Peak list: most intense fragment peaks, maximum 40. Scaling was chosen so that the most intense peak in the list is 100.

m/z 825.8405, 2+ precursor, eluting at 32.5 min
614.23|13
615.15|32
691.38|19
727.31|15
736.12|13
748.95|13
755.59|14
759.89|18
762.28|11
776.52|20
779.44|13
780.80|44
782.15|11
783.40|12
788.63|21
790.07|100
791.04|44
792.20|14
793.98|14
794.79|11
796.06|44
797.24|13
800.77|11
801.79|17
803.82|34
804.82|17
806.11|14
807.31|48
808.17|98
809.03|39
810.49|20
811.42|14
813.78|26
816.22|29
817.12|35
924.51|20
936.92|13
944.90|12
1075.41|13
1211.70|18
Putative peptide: TGSC(cam)C(cam)GSTLSSLSYGGG
Confidence in the match: uncertain, 60%
Other contenders: none close
Precursor neutral mass: 1649.666 Da
Peak assignments:
614.23|13 "none"
615.15|32 "none"
691.38|19 "none"
727.31|15 "y8"
736.12|13 "none"
748.95|13 "none"
755.59|14 "none"
759.89|18 "none"
762.28|11 "none"
776.52|20 "none"
779.44|13 "none"
780.80|44 "none"
782.15|11 "none"
783.40|12 "none"
788.63|21 "none"
790.07|100 "none"
791.04|44 "none"
792.20|14 "none"
793.98|14 "none"
794.79|11 "none"
796.06|44 "none"
797.24|13 "none"
800.77|11 "none"
801.79|17 "none"
803.82|34 "none"
804.82|17 "none"
806.11|14 "none"
807.31|48 "none"
808.17|98 "none"
809.03|39 "none"
810.49|20 "none"
811.42|14 "none"
813.78|26 "none"
816.22|29 "none"
817.12|35 "precursor-H2O(2+)"
924.51|20 "b9"
936.92|13 "none"
944.90|12 "none"
1075.41|13 "none"
1211.70|18 "b12"

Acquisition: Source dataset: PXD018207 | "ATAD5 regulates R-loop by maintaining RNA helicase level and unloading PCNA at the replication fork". Origin (species): Homo sapiens. The study asks how ATAD5, a PCNA unloader, limits R-loops at transcription-replication conflicts. Strep-tagged ATAD5 was pulled down from nuclear extracts of transfected HEK293T cells and compared with mock pull-downs to identify interacting proteins such as RNA helicases. Cleaved with trypsin. The measurements used Orbitrap Fusion Lumos as the mass spectrometer and CID for fragmentation. Fragment tolerance: 0.5 m/z.